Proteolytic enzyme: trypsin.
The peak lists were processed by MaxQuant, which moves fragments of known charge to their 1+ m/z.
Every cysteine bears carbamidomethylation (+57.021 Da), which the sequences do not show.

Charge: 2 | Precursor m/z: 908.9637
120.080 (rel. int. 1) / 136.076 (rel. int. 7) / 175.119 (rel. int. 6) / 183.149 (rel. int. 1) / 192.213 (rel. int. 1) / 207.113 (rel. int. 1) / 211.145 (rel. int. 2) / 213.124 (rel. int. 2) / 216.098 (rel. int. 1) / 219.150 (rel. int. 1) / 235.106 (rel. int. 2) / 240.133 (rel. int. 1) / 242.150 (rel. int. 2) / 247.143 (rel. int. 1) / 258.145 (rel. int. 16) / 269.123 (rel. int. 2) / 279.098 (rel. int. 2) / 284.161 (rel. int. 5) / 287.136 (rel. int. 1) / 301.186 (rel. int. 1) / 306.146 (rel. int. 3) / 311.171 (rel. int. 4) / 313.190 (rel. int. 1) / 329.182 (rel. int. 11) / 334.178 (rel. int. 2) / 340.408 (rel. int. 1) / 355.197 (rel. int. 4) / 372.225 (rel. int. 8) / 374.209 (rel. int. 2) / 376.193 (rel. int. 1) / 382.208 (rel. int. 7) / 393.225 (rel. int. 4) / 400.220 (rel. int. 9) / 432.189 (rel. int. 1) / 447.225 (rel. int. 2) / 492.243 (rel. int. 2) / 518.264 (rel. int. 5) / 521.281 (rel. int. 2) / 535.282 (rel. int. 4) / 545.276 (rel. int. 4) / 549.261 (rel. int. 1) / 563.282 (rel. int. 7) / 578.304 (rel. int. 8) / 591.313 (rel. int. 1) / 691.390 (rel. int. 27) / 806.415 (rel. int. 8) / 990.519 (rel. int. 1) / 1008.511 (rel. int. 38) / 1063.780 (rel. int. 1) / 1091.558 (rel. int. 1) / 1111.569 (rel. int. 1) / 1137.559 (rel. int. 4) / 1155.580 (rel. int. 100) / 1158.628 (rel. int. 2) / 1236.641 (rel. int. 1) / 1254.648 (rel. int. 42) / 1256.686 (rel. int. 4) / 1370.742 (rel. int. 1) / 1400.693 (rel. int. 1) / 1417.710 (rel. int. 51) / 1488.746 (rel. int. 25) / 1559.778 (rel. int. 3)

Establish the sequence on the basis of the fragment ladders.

The precursor m/z of 908.9637 at charge 2+ translates to a neutral mass of 1815.913 Da.

Beginning at water plus a proton (19.018), read the y ions from the C-terminus:
y1 175.119: +156.101 = R
y3 393.225: +218.106 = perhaps A + F (order unknown)
y4 521.281: +128.056 = Q
y5 578.304: +57.023 = G
y6 691.390: +113.086 = L/I
y7 806.415: +115.025 = D
y9 1008.511: +202.096 = perhaps A + M, or T + T (order unknown)
y10 1155.580: +147.069 = F
y11 1254.648: +99.068 = V
y12 1417.710: +163.062 = Y
y13 1488.746: +71.036 = A
y14 1559.778: +71.032 = A
From the final y ion to the full peptide (MH+): 257.14 = perhaps E + K, or R + T (order unknown)

b ladder (N-terminus first), start = proton (1.007):
b? 258.145: +257.138 = perhaps E + K, or R + T (order unknown)
b? 329.182: +71.037 = A
b? 400.220: +71.038 = A
b? 563.282: +163.062 = Y

From these steps alone: <gap 257.138>AAYVF<gap 202.096>DLGQ<gap 218.106>R. Mass does not tell L from I, so L stands for either.

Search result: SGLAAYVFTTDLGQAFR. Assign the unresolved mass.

SGL weighs 257.138, for the gap of 257.138.
TT weighs 202.095, for the gap of 202.096.
AF weighs 218.106, for the gap of 218.106.
The peptide's calculated mass is 1815.916 Da.

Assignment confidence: 99%
Matched peaks:
imm(F): 120.080
imm(Y): 136.076
y1: 175.119
internal-AY-CO: 207.113
internal-VF-CO: 219.150
internal-AY: 235.106
b3-H2O: 240.133
internal-GLA: 242.150
internal-VF: 247.143
b3: 258.145
a4: 301.186
internal-AAY: 306.146
b4-H2O: 311.171
internal-GLAA: 313.190
b4: 329.182
internal-AYV: 334.178
a5: 372.225
y3-NH3: 376.193
b5-H2O: 382.208
y3: 393.225
b5: 400.220
y4: 521.281
b6-H2O: 545.276
b6: 563.282
y5: 578.304
y6: 691.390
y7: 806.415
y9: 1008.511
y10-H2O: 1137.559
y10: 1155.580
y11-H2O: 1236.641
y11: 1254.648
y12-NH3: 1400.693
y12: 1417.710
y13: 1488.746
y14: 1559.778